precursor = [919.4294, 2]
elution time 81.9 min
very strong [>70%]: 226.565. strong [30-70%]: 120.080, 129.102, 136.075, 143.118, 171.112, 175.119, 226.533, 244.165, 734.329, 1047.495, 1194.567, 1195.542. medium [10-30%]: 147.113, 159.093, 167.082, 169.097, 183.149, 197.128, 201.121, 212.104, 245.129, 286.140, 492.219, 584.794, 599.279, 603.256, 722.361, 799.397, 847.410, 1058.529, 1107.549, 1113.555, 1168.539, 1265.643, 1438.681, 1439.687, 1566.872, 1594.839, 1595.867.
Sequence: GLDNPFFEAINQGC(+57.02)QK - high
Modifications: carbamidomethylation on C14
Chemical formula: C80H120N22O26S
Monoisotopic mass: 1836.8465 Da
Matched intensity: 39%
Bond coverage: 9 of 15
Labelled peaks: 120.080 is imm(F); 129.102 is y1-H2O; 143.118 is a2; 147.113 is y1; 171.112 is b2; 286.140 is b3; 492.219 is y4; 603.256 is y5-NH3; 734.329 is y6; 847.410 is y7; 1047.495 is y9; 1194.567 is y10; 1438.681 is y12; 1439.687 is y12 isotope

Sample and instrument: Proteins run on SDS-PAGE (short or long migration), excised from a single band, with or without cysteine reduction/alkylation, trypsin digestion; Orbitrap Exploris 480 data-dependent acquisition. Conditions of this sample: material: tomb wall material. Protein cleavage by trypsin. Fragmentation: HCD; instrument: Orbitrap Exploris 480.